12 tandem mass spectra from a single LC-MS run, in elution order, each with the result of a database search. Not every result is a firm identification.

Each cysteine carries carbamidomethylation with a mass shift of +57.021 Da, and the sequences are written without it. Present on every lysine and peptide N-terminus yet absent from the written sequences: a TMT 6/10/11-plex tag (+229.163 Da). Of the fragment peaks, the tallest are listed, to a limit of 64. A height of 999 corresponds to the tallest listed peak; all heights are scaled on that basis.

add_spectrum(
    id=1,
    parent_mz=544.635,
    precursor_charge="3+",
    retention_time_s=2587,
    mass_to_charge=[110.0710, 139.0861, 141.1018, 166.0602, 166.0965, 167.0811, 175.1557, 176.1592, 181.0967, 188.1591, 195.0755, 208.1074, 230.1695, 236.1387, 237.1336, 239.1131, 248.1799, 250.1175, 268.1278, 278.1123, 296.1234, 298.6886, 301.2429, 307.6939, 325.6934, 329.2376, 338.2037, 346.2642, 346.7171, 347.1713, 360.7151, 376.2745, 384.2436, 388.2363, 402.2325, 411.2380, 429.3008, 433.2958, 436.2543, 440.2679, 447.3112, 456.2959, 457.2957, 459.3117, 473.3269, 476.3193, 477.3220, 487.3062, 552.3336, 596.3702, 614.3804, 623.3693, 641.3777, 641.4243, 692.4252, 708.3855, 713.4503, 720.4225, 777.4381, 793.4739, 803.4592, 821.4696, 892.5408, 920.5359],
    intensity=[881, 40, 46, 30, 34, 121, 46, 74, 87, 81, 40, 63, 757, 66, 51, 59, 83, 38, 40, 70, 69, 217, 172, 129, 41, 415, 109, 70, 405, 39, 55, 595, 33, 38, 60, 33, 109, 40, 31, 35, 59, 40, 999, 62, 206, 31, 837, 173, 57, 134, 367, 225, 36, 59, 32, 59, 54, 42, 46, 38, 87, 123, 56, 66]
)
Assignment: VQPS[+79.9663]PTVHTK, moderate; or VQPSPT[+79.9663]VHTK, very low
Fragment annotation (first sequence): 457.2957 is b2 | 110.0710 is immonium H | 477.3220 is y2 | 230.1695 is intact tag | 376.2745 is y1 | 329.2376 is b1 | 614.3804 is y3 | 623.3693 is b4-H3PO4 | 298.6886 is y3-H2O^2 | 301.2429 is a1 | 596.3702 is y3-H2O | 307.6939 is y3^2 | 821.4696 is b6-H3PO4 | 429.3008 is a2 | 920.5359 is b7-H3PO4 | 459.3117 is y2-H2O | 239.1131 is internal HT | 713.4503 is y4 | 237.1336 is internal VH | 720.4225 is b5-H3PO4 | 440.2679 is b2-NH3

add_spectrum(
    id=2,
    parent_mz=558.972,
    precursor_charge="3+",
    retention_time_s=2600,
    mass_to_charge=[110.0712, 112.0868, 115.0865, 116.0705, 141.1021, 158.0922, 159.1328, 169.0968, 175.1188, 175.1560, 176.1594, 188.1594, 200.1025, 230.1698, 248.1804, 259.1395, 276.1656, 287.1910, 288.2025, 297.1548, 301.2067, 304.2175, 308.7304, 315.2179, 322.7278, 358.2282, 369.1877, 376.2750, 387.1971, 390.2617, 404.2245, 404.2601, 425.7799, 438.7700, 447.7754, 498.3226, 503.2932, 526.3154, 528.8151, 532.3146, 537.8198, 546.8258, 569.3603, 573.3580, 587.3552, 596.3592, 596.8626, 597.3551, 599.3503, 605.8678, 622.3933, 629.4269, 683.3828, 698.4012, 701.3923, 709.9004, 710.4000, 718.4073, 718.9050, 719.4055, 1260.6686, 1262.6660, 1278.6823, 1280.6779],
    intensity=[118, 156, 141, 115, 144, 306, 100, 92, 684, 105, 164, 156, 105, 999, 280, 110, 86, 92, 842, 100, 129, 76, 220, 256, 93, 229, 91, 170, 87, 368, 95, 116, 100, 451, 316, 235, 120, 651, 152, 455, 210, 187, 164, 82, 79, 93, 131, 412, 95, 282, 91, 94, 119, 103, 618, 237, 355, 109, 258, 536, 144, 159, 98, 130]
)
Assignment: GKYS[+79.9663]PTVQTR, very high
Cleavages seen: 8 of 9
Order not shown by the fragments: P5-T6
Fragment annotation: 230.1698 is intact tag | 175.1188 is y1 | 526.3154 is parent-H3PO4^3 | 701.3923 is y6 | 438.7700 is b4-H3PO4^2 | 158.0922 is y1-NH3 | 537.8198 is b6-H3PO4^2 | 112.0868 is immonium R-NH3 | 503.2932 is y4 | 683.3828 is y6-H2O | 404.2601 is b3^2 | 259.1395 is y2-NH3 | 404.2245 is y3 | 322.7278 is b2^2 | 287.1910 is b1 | 387.1971 is y3-NH3 | 276.1656 is y2 | 587.3552 is b7-H3PO4^2

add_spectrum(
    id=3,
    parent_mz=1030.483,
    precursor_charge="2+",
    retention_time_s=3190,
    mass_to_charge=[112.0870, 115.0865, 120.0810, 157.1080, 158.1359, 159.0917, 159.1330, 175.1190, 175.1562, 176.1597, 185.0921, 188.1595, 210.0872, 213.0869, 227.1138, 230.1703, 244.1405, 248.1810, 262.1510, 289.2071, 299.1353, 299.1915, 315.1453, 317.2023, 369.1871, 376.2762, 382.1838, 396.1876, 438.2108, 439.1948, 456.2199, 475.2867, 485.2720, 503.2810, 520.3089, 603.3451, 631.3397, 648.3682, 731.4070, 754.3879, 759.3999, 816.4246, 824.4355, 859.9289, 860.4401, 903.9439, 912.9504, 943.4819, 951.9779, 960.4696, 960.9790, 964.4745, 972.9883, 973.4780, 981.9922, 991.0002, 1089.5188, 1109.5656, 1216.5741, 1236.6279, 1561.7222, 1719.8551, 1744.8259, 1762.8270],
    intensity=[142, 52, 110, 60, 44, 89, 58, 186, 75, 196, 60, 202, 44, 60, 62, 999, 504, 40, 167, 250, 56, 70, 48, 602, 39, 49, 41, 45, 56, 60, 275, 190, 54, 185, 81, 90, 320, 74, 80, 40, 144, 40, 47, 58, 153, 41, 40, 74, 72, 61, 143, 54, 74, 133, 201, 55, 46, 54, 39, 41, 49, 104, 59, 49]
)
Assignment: SWQQTTFQNRPDS[+79.9663]R, very high
Cleavages seen: 8 of 13
Order not shown by the fragments: T6-Q8, N9-D12
Fragment annotation: 230.1703 is intact tag | 317.2023 is b1 | 244.1405 is y2-H3PO4 | 631.3397 is b3 | 456.2199 is y4-H3PO4 | 289.2071 is a1 | 475.2867 is a2 | 175.1190 is y1 | 503.2810 is b2 | 860.4401 is b5 | 759.3999 is b4 | 112.0870 is immonium R-NH3 | 120.0810 is immonium F | 603.3451 is a3 | 159.0917 is immonium W | 731.4070 is a4 | 943.4819 is b6-H2O | 157.1080 is y1-H2O | 213.0869 is internal PD | 185.0921 is internal PD-CO | 859.9289 is b12^2 | 485.2720 is b2-H2O | 315.1453 is internal WQ | 1236.6279 is b8 | 369.1871 is internal RPD

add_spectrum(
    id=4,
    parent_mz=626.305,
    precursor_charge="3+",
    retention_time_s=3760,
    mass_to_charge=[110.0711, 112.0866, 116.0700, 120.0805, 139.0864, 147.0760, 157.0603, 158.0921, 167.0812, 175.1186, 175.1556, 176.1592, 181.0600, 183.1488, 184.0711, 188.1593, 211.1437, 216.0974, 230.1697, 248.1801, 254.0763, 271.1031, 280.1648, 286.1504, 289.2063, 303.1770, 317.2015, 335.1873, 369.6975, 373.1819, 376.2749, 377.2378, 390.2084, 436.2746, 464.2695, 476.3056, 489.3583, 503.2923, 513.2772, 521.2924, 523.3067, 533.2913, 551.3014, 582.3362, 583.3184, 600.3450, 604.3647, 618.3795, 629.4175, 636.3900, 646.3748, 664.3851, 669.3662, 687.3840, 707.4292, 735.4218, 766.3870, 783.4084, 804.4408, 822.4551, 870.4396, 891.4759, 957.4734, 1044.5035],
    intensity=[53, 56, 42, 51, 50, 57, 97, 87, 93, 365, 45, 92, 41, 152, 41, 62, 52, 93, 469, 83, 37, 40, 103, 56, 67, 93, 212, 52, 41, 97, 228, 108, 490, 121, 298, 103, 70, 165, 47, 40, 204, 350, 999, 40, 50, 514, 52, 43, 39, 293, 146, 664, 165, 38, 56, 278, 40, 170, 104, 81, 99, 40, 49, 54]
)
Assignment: SFSLASSSNS[+79.9663]PISQR, very high
Cleavages seen: 11 of 14
Order not shown by the fragments: S7-S10
Fragment annotation: 551.3014 is b3 | 664.3851 is b4 | 600.3450 is y5 | 390.2084 is y3 | 230.1697 is intact tag | 175.1186 is y1 | 533.2913 is b3-H2O | 464.2695 is b2 | 636.3900 is a4 | 735.4218 is b5 | 317.2015 is b1 | 523.3067 is a3 | 783.4084 is y7-H3PO4 | 503.2923 is y4 | 669.3662 is y6-H3PO4 | 183.1488 is internal PI-CO | 646.3748 is b4-H2O | 436.2746 is a2 | 804.4408 is b6-H2O | 870.4396 is y8-H3PO4 | 373.1819 is y3-NH3 | 216.0974 is internal SQ | 303.1770 is y2 | 158.0921 is y1-NH3 | 822.4551 is b6 | 289.2063 is a1 | 707.4292 is a5 | 112.0866 is immonium R-NH3 | 286.1504 is y2-NH3 | 1044.5035 is y10-H3PO4 | 211.1437 is internal PI | 335.1873 is y6-H3PO4^2 | 120.0805 is immonium F | 583.3184 is y5-NH3 | 957.4734 is y9-H3PO4 | 582.3362 is y5-H2O | 891.4759 is b7-H2O

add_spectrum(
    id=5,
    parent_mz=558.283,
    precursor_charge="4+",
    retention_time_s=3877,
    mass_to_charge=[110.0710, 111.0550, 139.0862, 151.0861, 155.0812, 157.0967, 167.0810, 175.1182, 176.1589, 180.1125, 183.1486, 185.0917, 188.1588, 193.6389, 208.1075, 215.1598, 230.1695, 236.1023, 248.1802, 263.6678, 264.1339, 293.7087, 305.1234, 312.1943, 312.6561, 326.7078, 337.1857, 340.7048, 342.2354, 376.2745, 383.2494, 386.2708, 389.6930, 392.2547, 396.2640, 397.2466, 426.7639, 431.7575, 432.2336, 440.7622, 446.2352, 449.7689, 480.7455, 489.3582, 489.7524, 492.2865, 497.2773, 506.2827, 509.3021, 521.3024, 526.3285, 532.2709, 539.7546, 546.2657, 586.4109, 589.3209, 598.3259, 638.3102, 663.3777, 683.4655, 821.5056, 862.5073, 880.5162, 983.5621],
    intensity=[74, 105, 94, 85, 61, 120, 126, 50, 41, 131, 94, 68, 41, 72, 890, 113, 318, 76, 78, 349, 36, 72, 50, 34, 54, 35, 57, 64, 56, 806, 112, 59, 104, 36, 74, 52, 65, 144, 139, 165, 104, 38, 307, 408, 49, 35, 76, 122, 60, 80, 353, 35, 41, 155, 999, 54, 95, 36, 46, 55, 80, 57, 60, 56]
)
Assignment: RAS[+79.9663]PGLSMPSSS[+79.9663]PPIK, moderate; or RAS[+79.9663]PGLSMPSS[+79.9663]SPPIK, very low; or RAS[+79.9663]PGLSMPS[+79.9663]SSPPIK, very low
Fragment annotation (first sequence): 586.4109 is y3 | 376.2745 is y1 | 489.3582 is y2 | 526.3285 is b3-H3PO4 | 263.6678 is b3-H3PO4^2 | 230.1695 is intact tag | 480.7455 is b7-H2O^2 | 440.7622 is b7-H3PO4^2 | 546.2657 is b8-H2O^2 | 167.0810 is internal PS-H2O | 506.2827 is b8-H3PO4^2 | 157.0967 is internal PS-CO | 446.2352 is b6^2 | 389.6930 is b5^2 | 598.3259 is b10-H3PO4^2 | 293.7087 is y3^2 | 193.6389 is b1^2 | 185.0917 is internal PS | 340.7048 is b5-H3PO4^2 | 155.0812 is internal PG | 880.5162 is b7-H3PO4 | 386.2708 is b1 | 342.2354 is y4^2 | 683.4655 is y4 | 312.6561 is b3^2 | 397.2466 is b6-H3PO4^2 | 489.7524 is b7^2 | 638.3102 is b10-H2O^2 | 312.1943 is b4-H3PO4^2

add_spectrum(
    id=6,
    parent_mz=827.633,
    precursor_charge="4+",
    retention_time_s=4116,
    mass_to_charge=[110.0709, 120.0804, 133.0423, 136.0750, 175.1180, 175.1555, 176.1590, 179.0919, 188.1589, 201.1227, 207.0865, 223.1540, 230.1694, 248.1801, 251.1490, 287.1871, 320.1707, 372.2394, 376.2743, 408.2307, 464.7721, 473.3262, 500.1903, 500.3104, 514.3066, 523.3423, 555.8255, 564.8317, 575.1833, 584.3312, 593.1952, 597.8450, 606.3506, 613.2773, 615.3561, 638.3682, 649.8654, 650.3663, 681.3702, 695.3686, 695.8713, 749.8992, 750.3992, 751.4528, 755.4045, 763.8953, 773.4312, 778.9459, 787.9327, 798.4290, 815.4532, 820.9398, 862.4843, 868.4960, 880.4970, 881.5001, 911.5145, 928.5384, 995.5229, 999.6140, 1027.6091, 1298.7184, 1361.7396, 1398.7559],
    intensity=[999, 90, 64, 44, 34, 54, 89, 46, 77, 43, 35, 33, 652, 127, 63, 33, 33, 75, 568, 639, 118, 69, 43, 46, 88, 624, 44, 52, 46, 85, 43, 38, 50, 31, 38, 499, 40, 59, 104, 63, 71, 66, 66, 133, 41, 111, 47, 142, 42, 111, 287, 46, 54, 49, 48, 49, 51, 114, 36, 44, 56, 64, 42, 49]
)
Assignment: RNTVDLVTTCHIHS[+79.9663]S[+79.9663]SDDEIDFK, low; or RNTVDLVTTCHIHS[+79.9663]SS[+79.9663]DDEIDFK, very low; or RNTVDLVTTCHIHSS[+79.9663]S[+79.9663]DDEIDFK, very low
Fragment annotation (first sequence): 110.0709 is immonium H | 230.1694 is intact tag | 408.2307 is b5^2 | 523.3423 is y2 | 376.2743 is y1 | 638.3682 is y3 | 815.4532 is b5 | 751.4528 is y4 | 464.7721 is b6^2 | 928.5384 is b6 | 798.4290 is b5-NH3 | 763.8953 is b11^2 | 120.0804 is immonium F | 514.3066 is b7^2 | 584.3312 is b3-NH3 | 695.8713 is b10^2 iso1 | 133.0423 is immonium C(cam) | 251.1490 is internal HI | 695.3686 is b10^2 | 1027.6091 is b7 | 862.4843 is y5-H2O | 564.8317 is b8^2 | 911.5145 is b6-NH3 | 606.3506 is b9-H2O^2 | 881.5001 is y5 iso1 | 880.4970 is y5 | 500.3104 is b2 | 999.6140 is a7 | 555.8255 is b8-H2O^2 | 500.1903 is internal TTCH | 201.1227 is internal TV | 615.3561 is b9^2 | 995.5229 is y6 | 223.1540 is internal HI-CO

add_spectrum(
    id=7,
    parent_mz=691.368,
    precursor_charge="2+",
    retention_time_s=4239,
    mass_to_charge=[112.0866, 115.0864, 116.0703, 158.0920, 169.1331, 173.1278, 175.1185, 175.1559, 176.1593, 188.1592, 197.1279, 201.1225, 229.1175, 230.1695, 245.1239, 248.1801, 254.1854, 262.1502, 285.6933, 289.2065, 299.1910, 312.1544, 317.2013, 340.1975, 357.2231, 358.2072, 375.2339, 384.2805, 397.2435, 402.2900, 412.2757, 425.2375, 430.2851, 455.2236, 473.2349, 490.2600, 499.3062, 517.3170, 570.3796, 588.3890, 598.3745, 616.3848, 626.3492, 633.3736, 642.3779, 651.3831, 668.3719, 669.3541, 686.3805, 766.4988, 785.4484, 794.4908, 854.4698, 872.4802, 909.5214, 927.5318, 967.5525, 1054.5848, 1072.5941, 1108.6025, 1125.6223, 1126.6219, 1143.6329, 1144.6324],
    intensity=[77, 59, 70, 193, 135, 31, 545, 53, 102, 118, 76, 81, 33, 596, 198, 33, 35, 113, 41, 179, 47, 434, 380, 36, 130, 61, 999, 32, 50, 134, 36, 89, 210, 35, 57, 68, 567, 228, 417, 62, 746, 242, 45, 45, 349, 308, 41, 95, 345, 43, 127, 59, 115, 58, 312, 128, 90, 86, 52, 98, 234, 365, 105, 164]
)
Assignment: SLS[+79.9663]VPVDLSR, very high
Cleavages seen: 8 of 9
Order not shown by the fragments: P5-V6
Fragment annotation: 375.2339 is y3 | 598.3745 is b4-H3PO4 | 230.1695 is intact tag | 499.3062 is b3-H3PO4 | 175.1185 is y1 | 312.1544 is internal PVD | 317.2013 is b1 | 642.3779 is parent-H3PO4^2 | 686.3805 is y6 | 909.5214 is b7-H3PO4 | 430.2851 is b2 | 245.1239 is y2-NH3 | 158.0920 is y1-NH3 | 289.2065 is a1 | 169.1331 is internal VP-CO | 402.2900 is a2 | 357.2231 is y3-H2O | 785.4484 is y7 | 854.4698 is y8-H3PO4 | 262.1502 is y2 | 669.3541 is y6-NH3 | 967.5525 is y9-H3PO4 | 425.2375 is internal PVDL | 201.1225 is internal LS | 112.0866 is immonium R-NH3 | 197.1279 is internal VP | 490.2600 is y4 | 358.2072 is y3-NH3 | 794.4908 is b6-H3PO4 | 473.2349 is y4-NH3 | 668.3719 is y6-H2O | 412.2757 is b2-H2O | 229.1175 is internal DL | 173.1278 is internal LS-CO

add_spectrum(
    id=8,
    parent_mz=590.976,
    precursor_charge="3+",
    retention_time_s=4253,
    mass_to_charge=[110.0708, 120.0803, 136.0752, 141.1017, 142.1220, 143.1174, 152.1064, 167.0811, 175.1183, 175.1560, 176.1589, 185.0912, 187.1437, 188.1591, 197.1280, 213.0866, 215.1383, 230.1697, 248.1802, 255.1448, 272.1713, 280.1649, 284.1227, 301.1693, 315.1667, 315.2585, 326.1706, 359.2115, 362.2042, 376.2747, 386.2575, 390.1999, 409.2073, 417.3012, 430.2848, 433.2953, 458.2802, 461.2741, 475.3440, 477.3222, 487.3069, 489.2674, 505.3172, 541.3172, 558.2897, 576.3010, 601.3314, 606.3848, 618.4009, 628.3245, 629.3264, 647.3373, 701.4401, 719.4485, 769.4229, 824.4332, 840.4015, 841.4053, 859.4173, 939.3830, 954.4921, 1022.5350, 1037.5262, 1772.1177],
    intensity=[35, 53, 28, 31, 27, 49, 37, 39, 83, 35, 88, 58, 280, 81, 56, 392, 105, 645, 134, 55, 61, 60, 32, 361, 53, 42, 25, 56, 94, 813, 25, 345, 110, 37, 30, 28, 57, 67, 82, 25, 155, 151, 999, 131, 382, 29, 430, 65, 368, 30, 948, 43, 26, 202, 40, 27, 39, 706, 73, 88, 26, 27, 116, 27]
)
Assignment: CVS[+79.9663]APDLTIEK, very high
Cleavages seen: 7 of 10
Order not shown by the fragments: S3-D6
Fragment annotation: 505.3172 is y2 | 629.3264 is b4-H3PO4 | 376.2747 is y1 | 841.4053 is b6-H3PO4 | 230.1697 is intact tag | 213.0866 is internal PD | 558.2897 is b3-H3PO4 | 618.4009 is y3 | 390.1999 is b1 | 187.1437 is internal LT-CO | 719.4485 is y4 | 487.3069 is y2-H2O | 489.2674 is b2 | 215.1383 is internal LT | 362.2042 is a1 | 939.3830 is b6 | 461.2741 is a2 | 185.0912 is internal PD-CO | 197.1280 is internal LT-H2O | 284.1227 is internal APD | 954.4921 is b7-H3PO4 | 701.4401 is y4-H2O | 326.1706 is internal PDL

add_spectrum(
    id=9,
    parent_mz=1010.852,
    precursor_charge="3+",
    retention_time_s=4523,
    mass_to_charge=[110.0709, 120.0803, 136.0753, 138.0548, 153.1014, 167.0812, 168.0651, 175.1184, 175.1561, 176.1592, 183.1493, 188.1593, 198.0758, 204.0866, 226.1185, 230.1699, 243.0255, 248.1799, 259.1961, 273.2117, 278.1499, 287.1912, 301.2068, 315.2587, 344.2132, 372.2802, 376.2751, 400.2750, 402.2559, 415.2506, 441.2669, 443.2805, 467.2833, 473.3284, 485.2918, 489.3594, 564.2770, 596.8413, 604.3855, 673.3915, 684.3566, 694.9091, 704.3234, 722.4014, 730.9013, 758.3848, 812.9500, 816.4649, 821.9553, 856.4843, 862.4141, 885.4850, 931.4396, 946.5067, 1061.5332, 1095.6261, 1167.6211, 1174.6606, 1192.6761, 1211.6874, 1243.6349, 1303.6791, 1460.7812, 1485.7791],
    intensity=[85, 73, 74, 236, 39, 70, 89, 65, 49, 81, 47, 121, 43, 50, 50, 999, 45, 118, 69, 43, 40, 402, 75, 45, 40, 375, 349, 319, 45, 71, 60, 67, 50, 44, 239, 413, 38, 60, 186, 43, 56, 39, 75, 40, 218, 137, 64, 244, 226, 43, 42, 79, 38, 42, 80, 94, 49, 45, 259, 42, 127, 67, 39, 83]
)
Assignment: GLPSTSSKEDVT[+79.9663]PPLS[+79.9663]PDDLK, very high
Cleavages seen: 8 of 20
Order not shown by the fragments: P3-E9, V11-S16, P17-D18
Fragment annotation: 230.1699 is intact tag | 489.3594 is y2 | 287.1912 is b1 | 372.2802 is a2 | 376.2751 is y1 | 400.2750 is b2 | 1192.6761 is y9-H3PO4 | 816.4649 is y5 | 821.9553 is b12-H3PO4^2 | 730.9013 is b10^2 | 604.3855 is y3 | 1095.6261 is y8-H3PO4 | 885.4850 is y6-H3PO4 | 259.1961 is a1 | 596.8413 is y9-H3PO4^2 | 673.3915 is b9^2

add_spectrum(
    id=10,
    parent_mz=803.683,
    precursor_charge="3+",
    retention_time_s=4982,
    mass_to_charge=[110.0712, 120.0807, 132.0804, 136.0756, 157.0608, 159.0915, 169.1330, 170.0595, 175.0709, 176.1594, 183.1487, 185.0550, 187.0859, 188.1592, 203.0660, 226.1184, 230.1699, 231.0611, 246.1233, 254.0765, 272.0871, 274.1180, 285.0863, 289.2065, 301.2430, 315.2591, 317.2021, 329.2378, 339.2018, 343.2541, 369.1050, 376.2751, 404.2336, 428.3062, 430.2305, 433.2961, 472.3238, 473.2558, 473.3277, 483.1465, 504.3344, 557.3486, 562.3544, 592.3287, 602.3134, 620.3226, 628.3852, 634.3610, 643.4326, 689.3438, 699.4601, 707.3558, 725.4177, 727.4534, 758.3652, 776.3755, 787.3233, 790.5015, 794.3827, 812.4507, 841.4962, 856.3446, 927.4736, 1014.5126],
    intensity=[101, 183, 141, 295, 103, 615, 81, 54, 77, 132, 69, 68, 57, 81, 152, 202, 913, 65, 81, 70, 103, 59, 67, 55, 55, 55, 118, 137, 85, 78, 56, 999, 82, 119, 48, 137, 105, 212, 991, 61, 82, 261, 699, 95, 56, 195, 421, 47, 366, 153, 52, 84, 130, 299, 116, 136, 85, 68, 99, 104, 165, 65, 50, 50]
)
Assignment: SSS[+79.9663]FSSWDDSSDSYWK, high; or SSSFS[+79.9663]SWDDSSDSYWK, very low
Cleavages seen: 8 of 15
Order not shown by the fragments: S3-S10
Fragment annotation (first sequence): 376.2751 is y1 | 230.1699 is intact tag | 562.3544 is y2 | 159.0915 is immonium W | 136.0756 is immonium Y | 473.2558 is b3-H3PO4 | 620.3226 is b4-H3PO4 | 120.0807 is immonium F | 725.4177 is y3 | 317.2021 is b1 | 812.4507 is y4 | 794.3827 is b6-H3PO4 | 787.3233 is b5-H2O | 707.3558 is b5-H3PO4 | 404.2336 is b2 | 289.2065 is a1 | 927.4736 is y5 | 1014.5126 is y6

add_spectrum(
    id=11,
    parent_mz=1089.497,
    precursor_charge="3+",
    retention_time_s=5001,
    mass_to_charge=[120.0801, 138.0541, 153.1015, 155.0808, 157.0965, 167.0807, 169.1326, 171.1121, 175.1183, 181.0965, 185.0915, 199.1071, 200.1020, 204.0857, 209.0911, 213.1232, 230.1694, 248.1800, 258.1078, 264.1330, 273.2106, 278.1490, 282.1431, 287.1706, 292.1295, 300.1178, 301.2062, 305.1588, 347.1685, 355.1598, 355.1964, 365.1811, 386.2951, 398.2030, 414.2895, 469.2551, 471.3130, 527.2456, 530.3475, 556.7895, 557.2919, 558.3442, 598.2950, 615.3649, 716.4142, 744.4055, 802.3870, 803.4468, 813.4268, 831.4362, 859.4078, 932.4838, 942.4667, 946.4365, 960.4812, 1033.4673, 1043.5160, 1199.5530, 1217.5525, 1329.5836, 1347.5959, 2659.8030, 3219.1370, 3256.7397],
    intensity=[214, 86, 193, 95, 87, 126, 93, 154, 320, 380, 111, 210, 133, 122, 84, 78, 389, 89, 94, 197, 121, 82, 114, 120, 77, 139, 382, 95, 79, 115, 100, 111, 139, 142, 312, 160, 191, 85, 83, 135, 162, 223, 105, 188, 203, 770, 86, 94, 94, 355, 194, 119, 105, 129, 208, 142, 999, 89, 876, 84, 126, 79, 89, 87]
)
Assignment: AIGSGESET[+79.9663]PPSTPTAQEPSSSGGFEFFR, moderate; or AIGSGESETPPST[+79.9663]PTAQEPSSSGGFEFFR, very low
Fragment annotation (first sequence): 1043.5160 is b9-H3PO4 | 1217.5525 is y11 | 744.4055 is b6 | 230.1694 is intact tag | 301.2062 is b1 | 181.0965 is internal TP-H2O | 831.4362 is b7 | 175.1183 is y1 | 414.2895 is b2 | 558.3442 is b4 | 120.0801 is immonium F | 199.1071 is internal TP | 960.4812 is b8 | 716.4142 is a6 | 264.1330 is internal PPS-H2O | 859.4078 is y7 | 471.3130 is b3 | 615.3649 is b5 | 469.2551 is y3 | 171.1121 is internal IG | 398.2030 is internal PTAQ | 1033.4673 is y9 | 386.2951 is a2 | 200.1020 is internal AQ | 946.4365 is y8 | 167.0807 is internal PS-H2O | 273.2106 is a1 | 932.4838 is a8 | 355.1598 is internal QEP | 282.1431 is internal PPS | 185.0915 is internal PS | 942.4667 is b8-H2O | 598.2950 is y4 | 305.1588 is y2-NH3 | 803.4468 is a7 | 258.1078 is internal QE | 813.4268 is b7-H2O | 1199.5530 is y11-H2O | 157.0965 is internal PS-CO | 802.3870 is y6 | 527.2456 is internal PTAQE | 1329.5836 is y12-NH3 | 530.3475 is a4

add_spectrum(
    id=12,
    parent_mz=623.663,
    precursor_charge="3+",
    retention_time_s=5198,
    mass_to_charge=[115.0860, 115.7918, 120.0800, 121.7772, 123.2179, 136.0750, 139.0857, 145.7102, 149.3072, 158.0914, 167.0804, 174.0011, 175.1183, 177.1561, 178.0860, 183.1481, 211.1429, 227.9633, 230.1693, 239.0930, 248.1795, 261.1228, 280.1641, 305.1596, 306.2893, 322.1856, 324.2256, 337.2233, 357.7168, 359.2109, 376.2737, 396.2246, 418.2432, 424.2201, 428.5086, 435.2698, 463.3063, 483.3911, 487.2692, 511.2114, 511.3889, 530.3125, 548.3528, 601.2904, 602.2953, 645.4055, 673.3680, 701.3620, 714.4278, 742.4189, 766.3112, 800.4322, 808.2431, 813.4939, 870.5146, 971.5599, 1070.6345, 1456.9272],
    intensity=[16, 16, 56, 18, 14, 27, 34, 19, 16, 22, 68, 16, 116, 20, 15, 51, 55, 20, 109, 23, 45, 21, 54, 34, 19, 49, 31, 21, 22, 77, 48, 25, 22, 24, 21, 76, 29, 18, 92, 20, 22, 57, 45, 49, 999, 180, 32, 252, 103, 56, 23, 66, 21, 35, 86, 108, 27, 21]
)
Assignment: EQDVVTGVS[+79.9663]PLLFR, very high
Cleavages seen: 10 of 13
Order not shown by the fragments: T6-S9
Fragment annotation: 602.2953 is b3 | 701.3620 is b4 | 645.4055 is y5 | 175.1183 is y1 | 230.1693 is intact tag | 971.5599 is y9-H3PO4 | 714.4278 is y6-H3PO4 | 487.2692 is b2 | 870.5146 is y8-H3PO4 | 359.2109 is b1 | 435.2698 is y3 | 800.4322 is b5 | 120.0800 is immonium F | 211.1429 is internal PL | 183.1481 is internal PL-CO | 322.1856 is y2 | 548.3528 is y4 | 813.4939 is y7-H3PO4 | 305.1596 is y2-NH3 | 673.3680 is a4 | 324.2256 is internal PLL | 1070.6345 is y10-H3PO4 | 357.7168 is y6-H3PO4^2 | 418.2432 is y3-NH3 | 158.0914 is y1-NH3

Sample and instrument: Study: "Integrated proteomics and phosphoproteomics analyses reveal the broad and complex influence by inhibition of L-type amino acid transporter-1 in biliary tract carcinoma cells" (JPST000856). Organism: Homo sapiens. Sample details: strain: KKU-100; material: biliary tract cancer cells; extract: IMAC phosphopeptide enrichment. The peptides result from digestion with trypsin. The measurements were made on Q Exactive.